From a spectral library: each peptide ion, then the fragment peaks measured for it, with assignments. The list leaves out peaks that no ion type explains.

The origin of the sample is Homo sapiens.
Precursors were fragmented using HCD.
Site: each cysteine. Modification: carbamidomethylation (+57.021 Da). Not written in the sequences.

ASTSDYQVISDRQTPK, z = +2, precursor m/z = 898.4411
129.1025 -- 543 y1-H2O
130.0864 -- 189 y1-NH3
136.0762 -- 305 immonium Y
147.1136 -- 462 y1
226.1554 -- 96 y2-H2O
242.1149 -- 236 b3-H2O
244.1661 -- 1000 y2
304.1131 -- 94 int TSD
444.1761 -- 100 b5-H2O
462.1886 -- 98 b5
629.3756 -- 319 y5
659.3450 -- 86 y11-NH3 2+
667.8583 -- 399 y11 2+
768.8821 -- 262 y13 2+
831.4336 -- 639 y7
852.3732 -- 114 b8
889.4368 -- 384 parent-H2O 2+
889.9361 -- 578 parent-NH3 2+
944.5152 -- 744 y8
1043.5767 -- 621 y9
1171.6367 -- 286 y10
1334.7081 -- 203 y11
1552.7173 -- 288 b14
Estimated confidence: 99%

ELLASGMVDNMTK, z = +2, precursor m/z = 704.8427
102.0550 -- 115 a1
104.0530 -- 67 immonium M
129.1020 -- 141 y1-H2O
130.0861 -- 127 y1-NH3
147.1123 -- 268 y1
157.1330 -- 127 int LA-CO
159.0759 -- 73 int AS
185.1281 -- 140 int LA
215.1385 -- 883 a2
216.0976 -- 61 int ASG
225.1225 -- 141 b2-H2O
230.0771 -- 62 int DN
243.1334 -- 1000 b2
248.1595 -- 117 y2
272.1604 -- 71 int LAS
276.1003 -- 46 int SGM
338.2061 -- 320 b3-H2O
356.2173 -- 218 b3
379.1996 -- 65 y3
409.2436 -- 87 b4-H2O
493.2438 -- 202 y4
608.2697 -- 195 y5
707.3407 -- 216 y6
838.3823 -- 106 y7
895.3990 -- 406 y8
982.4301 -- 689 y9
1035.4507 -- 49 y10-H2O
1053.4635 -- 536 y10
1166.5463 -- 200 y11
Estimated confidence: 99%

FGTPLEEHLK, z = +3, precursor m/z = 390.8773
110.0714 -- 52 immonium H
120.0810 -- 1000 immonium F
129.1026 -- 51 y1-H2O
130.0866 -- 45 y1-NH3
131.0819 -- 66 int GT-CO
147.1133 -- 90 y1
159.0770 -- 49 int GT
177.1027 -- 75 a2
183.1497 -- 166 int PL-CO
205.0977 -- 114 b2
211.1447 -- 56 int PL
223.1558 -- 23 int HL-CO
249.0989 -- 36 int EH-H2O
251.1509 -- 54 int HL
260.1975 -- 73 y2
267.1095 -- 53 int EH
288.1349 -- 16 b3-H2O
289.1648 -- 16 y7 3+
306.1456 -- 45 b3
319.1698 -- 14 y5-H2O 2+
340.1873 -- 27 int PLE
378.1417 -- 64 int EEH-H2O
380.1935 -- 40 int EHL
396.1519 -- 106 int EEH
397.2564 -- 97 y3
424.2380 -- 23 y7-H2O 2+
433.2431 -- 246 y7 2+
469.2299 -- 35 int PLEE
503.2726 -- 53 y9-H2O 2+
508.2888 -- 28 y4-H2O
509.2366 -- 96 int LEEH
526.2994 -- 80 y4
606.2894 -- 84 int PLEEH
637.3317 -- 58 y5-H2O
655.3422 -- 227 y5
719.3743 -- 49 int PLEEHL
750.4168 -- 15 y6-H2O
768.4266 -- 237 y6
865.4796 -- 99 y7
Estimated confidence: 99%